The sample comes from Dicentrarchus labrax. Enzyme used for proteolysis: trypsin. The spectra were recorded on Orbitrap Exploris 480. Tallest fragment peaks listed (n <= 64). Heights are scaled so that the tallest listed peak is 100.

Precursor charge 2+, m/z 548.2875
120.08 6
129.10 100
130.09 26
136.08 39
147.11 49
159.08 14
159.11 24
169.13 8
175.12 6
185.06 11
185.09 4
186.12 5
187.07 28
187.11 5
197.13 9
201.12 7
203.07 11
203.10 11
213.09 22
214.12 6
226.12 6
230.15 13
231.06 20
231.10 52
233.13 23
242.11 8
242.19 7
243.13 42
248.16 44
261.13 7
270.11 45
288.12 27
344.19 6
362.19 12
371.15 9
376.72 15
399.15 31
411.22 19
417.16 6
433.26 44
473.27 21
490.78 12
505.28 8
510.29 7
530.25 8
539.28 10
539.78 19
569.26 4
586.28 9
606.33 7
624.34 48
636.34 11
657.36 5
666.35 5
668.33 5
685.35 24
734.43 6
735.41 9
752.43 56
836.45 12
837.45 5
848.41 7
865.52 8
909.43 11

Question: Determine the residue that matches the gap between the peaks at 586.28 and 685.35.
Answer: Between the peaks lies a gap of 99.07, matching valine (V), for which the residue mass is 99.07.

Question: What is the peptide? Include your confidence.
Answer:
1. DDIKNVYTK, probability 99%

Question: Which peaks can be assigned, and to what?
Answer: y1-H2O at 129.10, y1-NH3 at 130.09, immonium Y at 136.08, y1 at 147.11, internal NV-CO at 186.12, a2 at 203.07, internal NV at 214.12, y2-H2O at 230.15, b2 at 231.06, internal IK at 242.19, y2 at 248.16, y6++ at 376.72, y3 at 411.22, y7++ at 433.26, y8++ at 490.78, internal KNVY at 505.28, y4 at 510.29, parent-H2O++ at 539.28, parent-NH3++ at 539.78, b5-NH3 at 569.26, b5 at 586.28, y5-H2O at 606.33, y5 at 624.34, a6 at 657.36, b6-NH3 at 668.33, b6 at 685.35, y6-NH3 at 735.41, y6 at 752.43, b7 at 848.41, y7 at 865.52

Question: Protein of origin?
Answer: Ba1 globin, like (hbba1, A0A8C4DPK7), residues 80 to 88 (not unique: other genes encoding it, 1).

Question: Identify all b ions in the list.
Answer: b2, b5, b6 and b7.

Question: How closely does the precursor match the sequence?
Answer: Using the theoretical m/z of 548.2877, one obtains an error of -0.3 ppm.